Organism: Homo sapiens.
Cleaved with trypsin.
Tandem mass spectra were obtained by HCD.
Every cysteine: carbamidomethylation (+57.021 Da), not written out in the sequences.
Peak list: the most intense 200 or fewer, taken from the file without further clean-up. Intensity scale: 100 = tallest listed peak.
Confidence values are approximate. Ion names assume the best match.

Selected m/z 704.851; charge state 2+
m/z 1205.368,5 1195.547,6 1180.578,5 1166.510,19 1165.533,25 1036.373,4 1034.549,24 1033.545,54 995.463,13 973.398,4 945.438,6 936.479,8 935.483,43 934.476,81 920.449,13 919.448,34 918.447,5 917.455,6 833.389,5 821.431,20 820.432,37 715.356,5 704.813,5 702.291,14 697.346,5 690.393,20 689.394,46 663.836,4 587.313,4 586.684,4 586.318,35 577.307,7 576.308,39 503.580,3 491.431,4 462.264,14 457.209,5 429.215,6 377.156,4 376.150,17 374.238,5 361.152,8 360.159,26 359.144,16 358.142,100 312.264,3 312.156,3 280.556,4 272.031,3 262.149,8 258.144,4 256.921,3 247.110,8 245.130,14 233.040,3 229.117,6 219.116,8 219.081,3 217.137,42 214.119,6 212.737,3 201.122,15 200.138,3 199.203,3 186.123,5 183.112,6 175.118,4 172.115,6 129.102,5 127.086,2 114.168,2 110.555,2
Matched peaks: 175.118 y1 +R; 262.149 y2 +S; 462.264 y4 +SL; 576.308 y5 +N; 689.394 y6 +L; 820.432 y7 +M; 934.476 y8 +N; 1033.545 y9 +V; 1180.578 y10 +M(+15.99); 229.117 b2 +EV; 376.150 b3 +M(+15.99); 833.389 b7; 917.455 y8-NH3; 312.156 b3-CH4SO; 358.142 b3-H2O; 457.209 b4-H2O; 702.291 b6-H2O; 201.122 a2; 186.123 internal VN-CO; 214.119 internal VN; 219.116 internal VM(+15.99)-CO; 247.110 internal VM(+15.99); 361.152 internal M(+15.99)VN; 359.144 b3-H2O iso1; 377.156 b3 iso1; 577.307 y5 iso1; 690.393 y6 iso1; 821.431 y7 iso1; 935.483 y8 iso1; 936.479 y8 iso2; 1034.549 y9 iso1
Putative peptide: EVM(+15.99)VNMLNSLSR
Confidence: 99%
Runners-up: none
PTMs: oxidation on M3
Monoisotopic mass: 1407.6850 Da
Bond coverage: 9 of 11
Organism: Homo sapiens
Measured neutral mass: 1407.687 Da
Residues the ladder does not order: E1-V2, S9-L10
Probable second peptide in the scan: MIDMGFEPDVQK, charge 2, m/z 705.33; its peaks: 245.130 b2; 360.159 b3; 374.238 y3; 586.318 y5; 715.356 y6; 919.448 y8